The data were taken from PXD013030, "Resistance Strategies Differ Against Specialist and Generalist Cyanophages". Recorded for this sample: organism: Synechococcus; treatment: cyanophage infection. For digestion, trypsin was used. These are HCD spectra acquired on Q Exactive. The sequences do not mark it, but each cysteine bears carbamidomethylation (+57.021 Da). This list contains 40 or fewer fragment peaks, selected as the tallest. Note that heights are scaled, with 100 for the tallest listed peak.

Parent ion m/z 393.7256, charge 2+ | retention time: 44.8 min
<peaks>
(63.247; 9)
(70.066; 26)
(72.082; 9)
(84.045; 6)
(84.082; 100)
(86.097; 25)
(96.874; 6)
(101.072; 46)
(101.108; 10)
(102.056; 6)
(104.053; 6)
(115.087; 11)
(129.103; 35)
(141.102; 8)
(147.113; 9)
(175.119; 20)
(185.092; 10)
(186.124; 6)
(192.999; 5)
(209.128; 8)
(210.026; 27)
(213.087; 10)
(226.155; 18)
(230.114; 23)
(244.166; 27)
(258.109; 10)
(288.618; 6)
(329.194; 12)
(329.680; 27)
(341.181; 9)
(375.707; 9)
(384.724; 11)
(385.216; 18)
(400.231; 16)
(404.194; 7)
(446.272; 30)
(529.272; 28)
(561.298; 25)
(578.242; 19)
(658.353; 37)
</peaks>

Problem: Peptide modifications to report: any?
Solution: Yes. Modification(s): deamidation on N3.

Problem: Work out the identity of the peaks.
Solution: 175.119 y1+; 446.272 y4+; 561.298 y5+; 658.353 y6+; 329.680 y6++; 226.155 b2+; 341.181 b3+; 209.128 b2-NH3+; 101.108 a1+; 384.724 parent-H2O++; 385.216 parent-NH3++; 70.066 immonium P; 84.082 immonium K-NH3; 86.097 immonium L/I

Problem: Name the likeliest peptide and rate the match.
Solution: KPN[Deamidated]SALR (prob. 95%)

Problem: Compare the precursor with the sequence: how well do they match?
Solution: Calculated m/z 393.7271 implies an error of -3.7 ppm.

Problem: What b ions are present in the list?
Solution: b2 and b3.

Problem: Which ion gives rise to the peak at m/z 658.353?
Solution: The ion y6+ gives the peak at m/z 658.353; it corresponds to the last 6 residues (PNSALR), charge 1+.